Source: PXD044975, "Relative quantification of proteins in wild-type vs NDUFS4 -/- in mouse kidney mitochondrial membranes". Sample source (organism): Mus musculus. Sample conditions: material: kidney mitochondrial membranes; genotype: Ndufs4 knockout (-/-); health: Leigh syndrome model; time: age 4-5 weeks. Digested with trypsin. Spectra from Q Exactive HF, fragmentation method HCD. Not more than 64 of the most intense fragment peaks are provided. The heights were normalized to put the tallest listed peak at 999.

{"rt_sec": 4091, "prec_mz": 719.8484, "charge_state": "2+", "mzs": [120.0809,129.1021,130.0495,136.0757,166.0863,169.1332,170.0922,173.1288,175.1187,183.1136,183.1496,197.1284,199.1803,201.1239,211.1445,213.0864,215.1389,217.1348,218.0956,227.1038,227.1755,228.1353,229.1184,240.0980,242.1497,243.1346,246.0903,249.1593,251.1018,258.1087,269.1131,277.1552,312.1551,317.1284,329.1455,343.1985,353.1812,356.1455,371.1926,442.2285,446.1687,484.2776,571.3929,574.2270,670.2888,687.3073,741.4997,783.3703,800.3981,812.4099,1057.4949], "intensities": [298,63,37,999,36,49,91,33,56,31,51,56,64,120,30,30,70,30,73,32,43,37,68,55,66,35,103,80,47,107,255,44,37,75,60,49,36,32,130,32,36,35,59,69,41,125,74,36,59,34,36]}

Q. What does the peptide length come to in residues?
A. 12 residues.

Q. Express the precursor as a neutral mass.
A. The calculation (m/z − 1.00728) × 2 returns 1437.682 Da.

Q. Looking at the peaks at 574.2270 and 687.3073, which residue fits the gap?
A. The gap comes to 113.0803. The residue that fits is leucine or isoleucine (L/I), residue mass 113.0841.

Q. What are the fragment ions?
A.
269.1131 y2 +YS
246.0903 b2 +NM
317.1284 b3 +A
446.1687 b4 +E
574.2270 b5 +Q
687.3073 b6 +I
800.3981 b7 +I
1057.4949 b9 +QE
251.1018 y2-H2O
670.2888 b6-NH3
783.3703 b7-NH3
218.0956 a2
199.1803 internal II-CO
215.1389 internal EI-CO
227.1755 internal II
240.0980 internal EQ-H2O
242.1497 internal QI
243.1346 internal EI
249.1593 internal IY-CO
258.1087 internal EQ
277.1552 internal IY
329.1455 internal AEQ
353.1812 internal EQI-H2O
371.1926 internal EQI
442.2285 internal AEQI
484.2776 internal EQII
136.0757 Imm-Y

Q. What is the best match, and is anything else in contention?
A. NMAEQIIQEIYS, probability 99%

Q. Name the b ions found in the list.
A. b2, b3, b4, b5, b6, b7 and b9.